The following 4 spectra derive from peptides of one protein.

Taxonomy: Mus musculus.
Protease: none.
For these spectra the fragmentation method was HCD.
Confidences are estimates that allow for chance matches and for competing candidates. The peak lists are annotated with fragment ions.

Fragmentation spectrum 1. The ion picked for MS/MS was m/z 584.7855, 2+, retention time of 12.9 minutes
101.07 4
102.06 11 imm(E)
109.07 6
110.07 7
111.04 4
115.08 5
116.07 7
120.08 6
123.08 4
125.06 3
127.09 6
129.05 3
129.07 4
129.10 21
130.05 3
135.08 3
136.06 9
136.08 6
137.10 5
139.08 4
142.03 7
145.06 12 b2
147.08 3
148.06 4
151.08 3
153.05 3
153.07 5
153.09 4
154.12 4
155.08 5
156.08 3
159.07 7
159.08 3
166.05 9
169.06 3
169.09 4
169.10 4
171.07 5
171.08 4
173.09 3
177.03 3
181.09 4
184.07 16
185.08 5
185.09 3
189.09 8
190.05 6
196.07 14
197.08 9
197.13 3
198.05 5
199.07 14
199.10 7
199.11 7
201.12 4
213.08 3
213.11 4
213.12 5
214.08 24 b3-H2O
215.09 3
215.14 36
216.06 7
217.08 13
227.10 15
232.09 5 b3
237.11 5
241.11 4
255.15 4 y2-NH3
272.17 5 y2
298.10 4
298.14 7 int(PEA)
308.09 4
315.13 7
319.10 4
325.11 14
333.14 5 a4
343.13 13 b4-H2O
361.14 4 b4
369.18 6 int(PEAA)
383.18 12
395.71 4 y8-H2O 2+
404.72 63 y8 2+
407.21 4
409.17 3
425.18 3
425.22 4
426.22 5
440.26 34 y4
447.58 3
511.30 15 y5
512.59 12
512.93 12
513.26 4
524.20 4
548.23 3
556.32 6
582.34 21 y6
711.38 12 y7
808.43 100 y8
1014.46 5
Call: GSSEPEAAPAPR (99%)

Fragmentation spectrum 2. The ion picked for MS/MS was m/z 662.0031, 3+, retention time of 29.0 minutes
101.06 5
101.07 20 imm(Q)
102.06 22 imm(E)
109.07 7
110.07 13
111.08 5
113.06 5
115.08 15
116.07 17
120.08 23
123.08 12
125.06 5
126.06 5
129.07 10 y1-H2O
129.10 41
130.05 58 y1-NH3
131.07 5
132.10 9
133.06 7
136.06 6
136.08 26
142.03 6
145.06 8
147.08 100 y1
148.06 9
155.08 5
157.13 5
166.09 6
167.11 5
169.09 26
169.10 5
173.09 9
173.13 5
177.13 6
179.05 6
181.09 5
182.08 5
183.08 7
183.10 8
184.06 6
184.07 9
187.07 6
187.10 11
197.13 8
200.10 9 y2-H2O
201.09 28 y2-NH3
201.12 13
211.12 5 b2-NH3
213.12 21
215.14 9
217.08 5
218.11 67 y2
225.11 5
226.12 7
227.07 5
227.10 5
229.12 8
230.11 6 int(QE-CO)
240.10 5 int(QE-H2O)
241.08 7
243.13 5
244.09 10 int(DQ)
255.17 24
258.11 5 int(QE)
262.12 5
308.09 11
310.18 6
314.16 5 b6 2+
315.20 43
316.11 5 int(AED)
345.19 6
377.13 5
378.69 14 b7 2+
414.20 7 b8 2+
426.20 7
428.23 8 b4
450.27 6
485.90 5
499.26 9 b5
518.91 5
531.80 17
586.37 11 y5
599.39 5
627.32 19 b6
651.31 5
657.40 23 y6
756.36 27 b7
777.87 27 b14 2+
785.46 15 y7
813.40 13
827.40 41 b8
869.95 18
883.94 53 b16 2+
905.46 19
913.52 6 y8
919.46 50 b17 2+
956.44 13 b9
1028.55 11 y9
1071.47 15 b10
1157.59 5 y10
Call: ARAEAQEAEDQQARVLAQ (99%)

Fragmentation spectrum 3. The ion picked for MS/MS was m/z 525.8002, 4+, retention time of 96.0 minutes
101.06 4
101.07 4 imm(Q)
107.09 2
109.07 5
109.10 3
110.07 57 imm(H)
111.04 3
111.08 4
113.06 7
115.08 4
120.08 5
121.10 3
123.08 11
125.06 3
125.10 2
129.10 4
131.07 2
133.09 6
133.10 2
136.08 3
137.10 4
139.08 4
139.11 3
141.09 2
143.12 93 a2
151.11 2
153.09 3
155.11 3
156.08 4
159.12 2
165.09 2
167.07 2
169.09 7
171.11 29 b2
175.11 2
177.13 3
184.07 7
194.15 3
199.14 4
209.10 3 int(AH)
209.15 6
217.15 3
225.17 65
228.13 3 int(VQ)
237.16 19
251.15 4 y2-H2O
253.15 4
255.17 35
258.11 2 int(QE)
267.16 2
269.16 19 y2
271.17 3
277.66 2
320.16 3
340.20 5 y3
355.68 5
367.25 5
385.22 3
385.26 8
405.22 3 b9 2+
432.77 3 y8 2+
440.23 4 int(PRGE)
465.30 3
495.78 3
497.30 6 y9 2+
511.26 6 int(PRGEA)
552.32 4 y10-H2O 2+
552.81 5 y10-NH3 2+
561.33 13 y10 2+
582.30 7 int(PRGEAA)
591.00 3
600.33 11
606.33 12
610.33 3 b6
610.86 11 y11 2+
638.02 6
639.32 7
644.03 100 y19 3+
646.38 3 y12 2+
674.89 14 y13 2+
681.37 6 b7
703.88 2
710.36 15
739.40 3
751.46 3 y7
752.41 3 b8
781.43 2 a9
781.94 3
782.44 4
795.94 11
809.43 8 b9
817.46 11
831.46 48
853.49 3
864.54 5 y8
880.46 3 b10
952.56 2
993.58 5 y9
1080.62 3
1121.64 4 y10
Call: AVPRGEAAGAVQELARALAHL (99%)

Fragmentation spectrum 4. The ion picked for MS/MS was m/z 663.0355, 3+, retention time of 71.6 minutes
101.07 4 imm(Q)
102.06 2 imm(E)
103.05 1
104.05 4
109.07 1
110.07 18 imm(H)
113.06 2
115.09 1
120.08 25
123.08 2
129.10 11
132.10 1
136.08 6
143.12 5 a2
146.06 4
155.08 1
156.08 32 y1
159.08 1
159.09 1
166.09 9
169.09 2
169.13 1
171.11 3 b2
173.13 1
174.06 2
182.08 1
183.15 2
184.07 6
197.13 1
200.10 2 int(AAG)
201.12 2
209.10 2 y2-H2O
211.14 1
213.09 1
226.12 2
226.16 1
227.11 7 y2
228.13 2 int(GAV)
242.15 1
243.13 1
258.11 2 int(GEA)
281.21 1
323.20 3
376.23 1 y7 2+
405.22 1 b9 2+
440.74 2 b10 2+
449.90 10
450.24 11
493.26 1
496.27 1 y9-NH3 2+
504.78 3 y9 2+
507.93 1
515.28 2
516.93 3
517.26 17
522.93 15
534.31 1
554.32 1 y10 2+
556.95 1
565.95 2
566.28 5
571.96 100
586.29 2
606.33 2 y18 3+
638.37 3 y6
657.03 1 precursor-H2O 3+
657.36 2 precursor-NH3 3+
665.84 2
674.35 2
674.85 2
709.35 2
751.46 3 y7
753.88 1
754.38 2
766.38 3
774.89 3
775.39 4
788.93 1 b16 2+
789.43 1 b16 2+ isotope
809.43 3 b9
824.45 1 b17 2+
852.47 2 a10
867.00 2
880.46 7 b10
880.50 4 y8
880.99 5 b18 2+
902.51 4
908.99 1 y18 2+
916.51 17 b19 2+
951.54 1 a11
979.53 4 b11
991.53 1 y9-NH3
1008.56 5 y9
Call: AVPRGEAAGAVQELARALAH (99%)

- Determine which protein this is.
  ProSAAS (Pcsk1n, Q9QXV0).

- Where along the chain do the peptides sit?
  AVPRGEAAGAVQELARALAH (62-81), AVPRGEAAGAVQELARALAHL (62-82), ARAEAQEAEDQQARVLAQ (91-108), GSSEPEAAPAPR (203-214).

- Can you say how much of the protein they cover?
  51 of 258 residues (20%).